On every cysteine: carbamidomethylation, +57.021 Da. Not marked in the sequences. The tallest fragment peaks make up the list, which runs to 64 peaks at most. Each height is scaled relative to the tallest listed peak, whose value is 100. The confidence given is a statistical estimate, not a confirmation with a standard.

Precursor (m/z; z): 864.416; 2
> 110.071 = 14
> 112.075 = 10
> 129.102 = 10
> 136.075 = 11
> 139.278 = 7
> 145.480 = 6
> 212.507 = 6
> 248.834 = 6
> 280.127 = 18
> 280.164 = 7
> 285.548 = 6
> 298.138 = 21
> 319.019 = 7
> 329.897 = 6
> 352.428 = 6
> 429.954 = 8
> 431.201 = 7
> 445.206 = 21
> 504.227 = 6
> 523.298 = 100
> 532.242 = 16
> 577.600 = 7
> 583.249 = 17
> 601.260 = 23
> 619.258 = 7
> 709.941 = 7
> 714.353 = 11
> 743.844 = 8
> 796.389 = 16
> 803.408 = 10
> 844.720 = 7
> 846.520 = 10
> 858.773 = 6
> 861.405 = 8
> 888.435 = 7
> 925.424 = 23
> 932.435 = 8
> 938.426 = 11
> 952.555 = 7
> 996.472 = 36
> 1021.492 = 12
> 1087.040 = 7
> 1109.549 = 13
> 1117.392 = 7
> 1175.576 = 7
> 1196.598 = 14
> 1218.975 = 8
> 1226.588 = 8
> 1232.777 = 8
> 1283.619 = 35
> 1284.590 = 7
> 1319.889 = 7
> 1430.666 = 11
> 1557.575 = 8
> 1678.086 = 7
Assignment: [+42.0106]-PSAFSSLAEASDPGPPR - 0.99
Chemical formula: C75H114N20O27
Peak labels:
112.075 a_1+
280.127 b_3-H2O+
298.138 b_3+
445.206 b_4+
523.298 y_5+
532.242 b_5+
601.260 b_6-H2O+
714.353 b_7-H2O+
796.389 y_8+
803.408 b_8+
925.424 y_9+
932.435 b_9+
996.472 y_10+
1109.549 y_11+
1196.598 y_12+
1283.619 y_13+
1284.590 b_13-H2O+
1430.666 y_14+

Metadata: The sample under study is from Homo sapiens. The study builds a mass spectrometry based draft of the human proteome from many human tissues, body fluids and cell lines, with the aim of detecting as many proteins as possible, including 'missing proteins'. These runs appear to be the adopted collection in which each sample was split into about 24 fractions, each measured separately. Digestion of the proteins employed trypsin. Fragmentation technique: HCD.